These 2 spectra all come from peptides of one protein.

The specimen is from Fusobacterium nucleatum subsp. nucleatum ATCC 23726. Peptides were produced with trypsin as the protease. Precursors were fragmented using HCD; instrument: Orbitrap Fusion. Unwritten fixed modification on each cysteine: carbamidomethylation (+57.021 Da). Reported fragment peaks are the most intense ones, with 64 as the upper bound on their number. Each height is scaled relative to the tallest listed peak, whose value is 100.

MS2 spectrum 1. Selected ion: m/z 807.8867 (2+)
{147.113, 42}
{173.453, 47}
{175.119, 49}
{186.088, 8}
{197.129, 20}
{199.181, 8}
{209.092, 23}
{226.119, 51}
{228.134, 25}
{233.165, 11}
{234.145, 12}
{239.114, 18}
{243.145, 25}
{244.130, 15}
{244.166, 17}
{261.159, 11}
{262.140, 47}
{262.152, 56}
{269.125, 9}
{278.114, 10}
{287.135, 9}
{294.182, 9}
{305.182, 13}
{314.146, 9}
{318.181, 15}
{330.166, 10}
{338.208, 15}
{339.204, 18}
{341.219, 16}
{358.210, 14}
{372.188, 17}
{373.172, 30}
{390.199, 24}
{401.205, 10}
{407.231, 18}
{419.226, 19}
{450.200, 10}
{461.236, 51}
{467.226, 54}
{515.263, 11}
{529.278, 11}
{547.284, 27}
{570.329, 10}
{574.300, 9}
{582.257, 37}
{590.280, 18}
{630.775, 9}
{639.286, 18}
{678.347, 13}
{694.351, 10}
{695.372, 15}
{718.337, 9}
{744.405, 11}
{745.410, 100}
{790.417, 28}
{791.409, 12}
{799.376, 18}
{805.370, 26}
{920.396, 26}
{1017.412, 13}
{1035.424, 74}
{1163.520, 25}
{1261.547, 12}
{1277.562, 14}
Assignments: {"y1 +K": 147.11, "y2 +D": 262.14, "y3 +Q": 390.20, "y4 +A": 461.24, "y5 +E": 590.28, "y6 +Q": 718.34, "y7 +S": 805.37, "y8 +D": 920.40, "y9 +D": 1035.42, "y10 +K": 1163.52, "y10++": 582.26, "y11 +N": 1277.56, "y11++": 639.29, "b3 +[Gln->pyro-Glu]-QII": 338.21, "b6 +NKD": 695.37, "y2-H2O": 244.13, "y3-H2O": 372.19, "y3-NH3": 373.17, "y9-H2O": 1017.41, "y11-NH3++": 630.78, "b6-NH3": 678.35, "a2": 197.13, "prec-NH3++": 799.38, "int IN": 228.13, "int NK": 243.15, "int IIN": 341.22}
Putative peptide: [Gln->pyro-Glu]-QIINKDDSQEAQDK
Probability correct: 99%
Not ruled out: n/a

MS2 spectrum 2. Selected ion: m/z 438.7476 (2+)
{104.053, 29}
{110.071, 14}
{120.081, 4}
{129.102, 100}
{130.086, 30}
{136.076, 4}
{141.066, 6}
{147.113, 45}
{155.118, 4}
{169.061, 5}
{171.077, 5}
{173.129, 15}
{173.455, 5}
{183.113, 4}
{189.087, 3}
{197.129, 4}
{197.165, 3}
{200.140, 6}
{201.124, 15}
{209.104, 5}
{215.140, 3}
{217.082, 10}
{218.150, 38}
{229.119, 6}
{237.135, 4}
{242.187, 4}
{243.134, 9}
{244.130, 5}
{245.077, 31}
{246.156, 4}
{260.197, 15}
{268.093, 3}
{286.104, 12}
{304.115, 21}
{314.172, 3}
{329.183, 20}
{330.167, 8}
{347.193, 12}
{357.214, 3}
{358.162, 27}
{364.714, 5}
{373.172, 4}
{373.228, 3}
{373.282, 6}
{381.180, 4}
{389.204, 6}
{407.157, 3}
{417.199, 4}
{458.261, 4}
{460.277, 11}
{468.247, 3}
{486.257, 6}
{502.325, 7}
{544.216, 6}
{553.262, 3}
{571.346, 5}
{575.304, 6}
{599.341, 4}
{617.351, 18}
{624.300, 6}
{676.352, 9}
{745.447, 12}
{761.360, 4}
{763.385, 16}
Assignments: {"y1 +K": 147.11, "y2 +L": 260.20, "y3 +L": 373.28, "y4 +E": 502.33, "y5 +D": 617.35, "y6 +K": 745.45, "y6++": 373.23, "y1-H2O": 129.10, "y1-NH3": 130.09, "y2-H2O": 242.19, "y5-H2O": 599.34, "y6-NH3++": 364.71, "int DEL": 358.16, "int KDE": 373.17, "int KDEL": 486.26, "immonium M": 104.05}
Putative peptide: MKDELLK
Probability correct: 99%
Not ruled out: n/a
Apparently also in the isolation window: ISTDIEAK (2+), giving b2 201.12, y2 218.15, y3 347.19, b4 417.20, y4 460.28, y5 575.30, y6 676.35, y7 763.39

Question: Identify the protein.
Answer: Tetratricopeptide repeat protein (HMPREF0397_0477, D5RB92).

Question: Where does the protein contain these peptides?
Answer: MKDELLK (1-7), QIINKDDSQEAQDK (119-132).

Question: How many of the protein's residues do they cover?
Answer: 3% of the sequence (21 out of 813 residues).